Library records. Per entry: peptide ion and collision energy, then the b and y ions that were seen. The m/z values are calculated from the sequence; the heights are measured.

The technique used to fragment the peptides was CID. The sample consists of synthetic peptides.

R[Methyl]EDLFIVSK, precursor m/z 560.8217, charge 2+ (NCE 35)
234.145 -- 0.330 "y2"
297.186 -- 0.010 "y5(2+)"
300.167 -- 0.030 "b2"
333.213 -- 0.200 "y3"
338.177 -- 0.010 "b5(2+)"
394.719 -- 0.040 "b6(2+)"
415.194 -- 0.200 "b3"
444.253 -- 0.040 "b7(2+)"
446.297 -- 0.100 "y4"
487.769 -- 0.080 "b8(2+)"
528.278 -- 0.130 "b4"
593.366 -- 0.020 "y5"
675.346 -- 0.350 "b5"
706.450 -- 0.160 "y6"
788.430 -- 0.810 "b6"
821.477 -- 0.020 "y7"
887.499 -- 1.000 "b7"
950.519 -- 0.020 "y8"
974.531 -- 0.280 "b8"

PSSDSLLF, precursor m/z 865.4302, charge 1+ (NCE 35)
272.124 -- 0.050 "b3"
279.170 -- 0.030 "y2"
387.151 -- 0.640 "b4"
474.183 -- 0.100 "b5"
587.267 -- 0.450 "b6"
681.345 -- 0.020 "y6"
700.351 -- 1.000 "b7"

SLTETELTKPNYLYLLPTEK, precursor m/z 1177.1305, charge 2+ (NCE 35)
474.256 -- 0.300 "y4"
532.261 -- 0.010 "b5"
587.340 -- 0.070 "y5"
627.342 -- 0.010 "y10(2+)"
661.304 -- 0.030 "b6"
700.424 -- 0.060 "y6"
774.388 -- 0.040 "b7"
846.982 -- 0.020 "y14(2+)"
863.487 -- 0.090 "y7"
875.436 -- 0.070 "b8"
962.027 -- 0.090 "y16(2+)"
976.571 -- 0.040 "y8"
1003.531 -- 0.040 "b9"
1026.549 -- 0.020 "y17(2+)"
1077.073 -- 0.080 "y18(2+)"
1139.635 -- 0.030 "y9"
1253.678 -- 0.020 "y10"
1350.730 -- 1.000 "y11"
1377.690 -- 0.020 "b12"
1478.825 -- 0.230 "y12"
1490.774 -- 0.060 "b13"
1579.873 -- 0.210 "y13"
1653.837 -- 0.050 "b14"
1692.957 -- 0.090 "y14"
1766.921 -- 0.090 "b15"
1822.000 -- 0.030 "y15"
1880.005 -- 0.420 "b16"
1923.047 -- 0.020 "y16"

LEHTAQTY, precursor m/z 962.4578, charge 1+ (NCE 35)
380.193 -- 0.120 "b3"
411.187 -- 0.020 "y3"
481.241 -- 0.240 "b4"
552.278 -- 0.480 "b5"
583.272 -- 0.020 "y5"
680.336 -- 1.000 "b6"
720.331 -- 0.690 "y6"
781.384 -- 0.940 "b7"
849.374 -- 0.020 "y7"

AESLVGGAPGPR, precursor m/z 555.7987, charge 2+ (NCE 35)
201.087 -- 0.040 "b2"
288.119 -- 0.040 "b3"
329.193 -- 0.010 "y3"
355.701 -- 0.050 "y8(2+)"
401.203 -- 0.080 "b4"
426.246 -- 0.430 "y4"
455.759 -- 0.080 "y10(2+)"
497.283 -- 0.080 "y5"
500.271 -- 0.360 "b5"
611.326 -- 1.000 "y7"
614.314 -- 0.040 "b7"
685.352 -- 0.260 "b8"
710.394 -- 0.340 "y8"
823.478 -- 0.040 "y9"
910.510 -- 0.090 "y10"

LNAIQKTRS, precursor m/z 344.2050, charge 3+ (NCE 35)
228.134 -- 0.080 "b2"
246.150 -- 0.020 "y4(2+)"
299.171 -- 0.020 "b3"
310.180 -- 0.030 "y5(2+)"
363.199 -- 0.030 "y3"
366.722 -- 0.080 "y6(2+)"
402.240 -- 0.550 "y7(2+)"
459.262 -- 1.000 "y8(2+)"
491.294 -- 0.010 "y4"

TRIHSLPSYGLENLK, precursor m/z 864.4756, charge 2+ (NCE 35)
258.156 -- 0.038 "b2"
371.240 -- 0.057 "b3"
374.240 -- 0.094 "y3"
403.238 -- 0.038 "b7(2+)"
418.729 -- 0.038 "y7(2+)"
446.754 -- 0.038 "b8(2+)"
462.245 -- 0.038 "y8(2+)"
503.282 -- 0.132 "y4"
508.299 -- 0.189 "b4"
510.772 -- 0.038 "y9(2+)"
528.285 -- 0.038 "b9(2+)"
556.796 -- 0.170 "b10(2+)"
567.314 -- 0.076 "y10(2+)"
595.331 -- 0.151 "b5"
610.830 -- 0.094 "y11(2+)"
613.338 -- 0.076 "b11(2+)"
616.366 -- 0.057 "y5"
673.388 -- 0.226 "y6"
677.859 -- 0.208 "b12(2+)"
679.359 -- 0.057 "y12(2+)"
708.415 -- 1.000 "b6"
734.881 -- 0.642 "b13(2+)"
735.901 -- 0.038 "y13(2+)"
791.423 -- 0.830 "b14(2+)"
805.468 -- 0.132 "b7"
813.952 -- 0.113 "y14(2+)"
836.451 -- 0.528 "y7"
892.500 -- 0.151 "b8"
923.483 -- 0.094 "y8"
1020.536 -- 0.717 "y9"
1055.563 -- 0.151 "b9"
1112.585 -- 0.076 "b10"
1133.620 -- 0.094 "y10"
1220.652 -- 0.132 "y11"
1225.669 -- 0.226 "b11"
1354.711 -- 0.245 "b12"
1357.711 -- 0.094 "y12"
1468.754 -- 0.094 "b13"
1470.795 -- 0.094 "y13"
1581.838 -- 0.094 "b14"

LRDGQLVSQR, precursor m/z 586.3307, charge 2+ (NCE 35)
175.119 -- 0.062 "y1"
270.192 -- 0.062 "b2"
303.178 -- 0.025 "y2"
385.219 -- 0.753 "b3"
390.210 -- 0.049 "y3"
442.241 -- 0.025 "b4"
451.738 -- 0.012 "y8(2+)"
489.278 -- 0.049 "y4"
570.299 -- 0.086 "b5"
602.362 -- 0.037 "y5"
683.383 -- 0.161 "b6"
730.421 -- 0.025 "y6"
782.452 -- 0.284 "b7"
787.442 -- 1.000 "y7"
869.484 -- 0.074 "b8"
902.469 -- 0.123 "y8"
997.543 -- 0.136 "b9"

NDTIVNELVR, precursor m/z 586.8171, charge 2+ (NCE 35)
175.119 -- 0.030 "y1"
230.077 -- 0.120 "b2"
274.187 -- 0.090 "y2"
331.125 -- 0.120 "b3"
387.271 -- 0.080 "y3"
444.209 -- 0.170 "b4"
472.282 -- 0.060 "y8(2+)"
516.314 -- 0.080 "y4"
529.796 -- 0.040 "y9(2+)"
543.277 -- 0.160 "b5"
630.357 -- 0.380 "y5"
657.320 -- 0.030 "b6"
729.425 -- 1.000 "y6"
786.363 -- 0.040 "b7"
842.509 -- 0.340 "y7"
899.447 -- 0.070 "b8"
943.557 -- 0.280 "y8"
998.515 -- 0.100 "b9"

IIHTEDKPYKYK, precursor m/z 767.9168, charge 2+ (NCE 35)
310.176 -- 0.164 "y2"
364.234 -- 0.254 "b3"
438.271 -- 0.045 "y3"
465.282 -- 0.104 "b4"
586.303 -- 0.030 "y9(2+)"
594.325 -- 0.119 "b5"
601.334 -- 0.030 "y4"
613.332 -- 0.149 "b10(2+)"
654.833 -- 1.000 "y10(2+)"
694.864 -- 0.269 "b11(2+)"
698.387 -- 0.328 "y5"
709.352 -- 0.642 "b6"
711.375 -- 0.090 "y11(2+)"
826.482 -- 0.642 "y6"
837.446 -- 0.179 "b7"
941.509 -- 0.194 "y7"
1070.552 -- 0.179 "y8"
1097.563 -- 0.075 "b9"
1171.599 -- 0.388 "y9"
1225.658 -- 0.224 "b10"
1308.658 -- 0.134 "y10"
1388.721 -- 0.015 "b11"

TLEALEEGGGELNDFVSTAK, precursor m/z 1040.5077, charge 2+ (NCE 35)
319.198 -- 0.040 "y3"
344.182 -- 0.020 "b3"
406.230 -- 0.390 "y4"
415.219 -- 0.080 "b4"
505.298 -- 0.110 "y5"
528.303 -- 0.090 "b5"
562.285 -- 0.020 "y10(2+)"
590.796 -- 0.010 "y11(2+)"
619.307 -- 0.020 "y12(2+)"
647.817 -- 0.010 "y13(2+)"
652.366 -- 0.140 "y6"
657.345 -- 0.120 "b6"
712.339 -- 0.030 "y14(2+)"
767.393 -- 0.180 "y7"
776.860 -- 0.030 "y15(2+)"
786.388 -- 0.220 "b7"
833.402 -- 0.080 "y16(2+)"
843.409 -- 0.160 "b8"
868.921 -- 0.220 "y17(2+)"
881.436 -- 0.610 "y8"
900.431 -- 0.160 "b9"
933.442 -- 0.250 "y18(2+)"
957.452 -- 0.120 "b10"
989.984 -- 0.030 "y19(2+)"
994.520 -- 0.600 "y9"
1086.495 -- 0.330 "b11"
1123.563 -- 0.270 "y10"
1180.584 -- 0.500 "y11"
1199.579 -- 0.270 "b12"
1237.606 -- 0.470 "y12"
1294.627 -- 1.000 "y13"
1313.622 -- 0.090 "b13"
1423.670 -- 0.470 "y14"
1428.649 -- 0.080 "b14"
1552.713 -- 0.310 "y15"
1575.717 -- 0.060 "b15"
1665.797 -- 0.080 "y16"
1674.786 -- 0.290 "b16"
1736.834 -- 0.030 "y17"
1761.818 -- 0.030 "b17"
1862.865 -- 0.030 "b18"
1933.903 -- 0.030 "b19"

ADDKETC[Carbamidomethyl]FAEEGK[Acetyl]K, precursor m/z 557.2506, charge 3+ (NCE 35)
187.071 -- 0.040 "b2"
302.098 -- 0.030 "b3"
317.218 -- 0.090 "y2"
352.185 -- 0.110 "y6(2+)"
374.240 -- 0.420 "y3"
410.661 -- 0.190 "b7(2+)"
425.719 -- 0.290 "y7(2+)"
430.193 -- 0.080 "b4"
484.195 -- 0.360 "b8(2+)"
503.282 -- 0.520 "y4"
505.734 -- 0.280 "y8(2+)"
519.714 -- 0.510 "b9(2+)"
584.235 -- 0.430 "b10(2+)"
620.779 -- 0.020 "y10(2+)"
632.325 -- 1.000 "y5"
648.756 -- 0.490 "b11(2+)"
660.284 -- 0.090 "b6"
677.267 -- 0.050 "b12(2+)"
684.827 -- 0.080 "y11(2+)"
703.362 -- 0.540 "y6"
742.340 -- 0.410 "y12(2+)"
762.320 -- 0.370 "b13(2+)"
799.854 -- 0.090 "y13(2+)"
820.314 -- 0.240 "b7"
850.430 -- 0.210 "y7"
967.383 -- 0.170 "b8"
1038.420 -- 0.090 "b9"

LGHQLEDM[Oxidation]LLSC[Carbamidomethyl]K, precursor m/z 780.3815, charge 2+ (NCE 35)
307.143 -- 0.041 "y2"
308.172 -- 0.062 "b3"
384.193 -- 0.010 "y6(2+)"
394.175 -- 0.155 "y3"
436.230 -- 0.093 "b4"
507.260 -- 0.082 "y4"
549.314 -- 0.103 "b5"
620.344 -- 0.031 "y5"
627.313 -- 0.021 "b11(2+)"
678.357 -- 0.113 "b6"
695.329 -- 1.000 "y11(2+)"
707.329 -- 0.031 "b12(2+)"
723.839 -- 0.072 "y12(2+)"
767.379 -- 0.124 "y6"
793.384 -- 0.082 "b7"
882.406 -- 0.103 "y7"
940.419 -- 0.031 "b8"
1011.449 -- 0.206 "y8"
1053.503 -- 0.093 "b9"
1124.533 -- 0.268 "y9"
1166.587 -- 0.227 "b10"
1252.591 -- 0.144 "y10"
1253.620 -- 0.113 "b11"
1413.650 -- 0.021 "b12"

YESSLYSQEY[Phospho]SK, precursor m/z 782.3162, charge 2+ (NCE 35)
234.145 -- 0.020 "y2"
293.113 -- 0.200 "b2"
380.145 -- 0.100 "b3"
467.177 -- 0.020 "b4"
477.174 -- 0.150 "y3"
492.689 -- 0.010 "y7(2+)"
549.231 -- 0.020 "y8(2+)"
580.261 -- 0.140 "b5"
606.217 -- 0.120 "y4"
636.263 -- 0.170 "y10(2+)"
700.784 -- 0.030 "y11(2+)"
734.276 -- 0.050 "y5"
743.325 -- 0.180 "b6"
821.308 -- 0.970 "y6"
830.357 -- 0.020 "b7"
958.415 -- 0.040 "b8"
984.371 -- 1.000 "y7"
1087.458 -- 0.060 "b9"
1097.455 -- 0.200 "y8"
1184.487 -- 0.200 "y9"
1271.519 -- 0.560 "y10"
1330.488 -- 0.070 "b10"
1417.520 -- 0.030 "b11"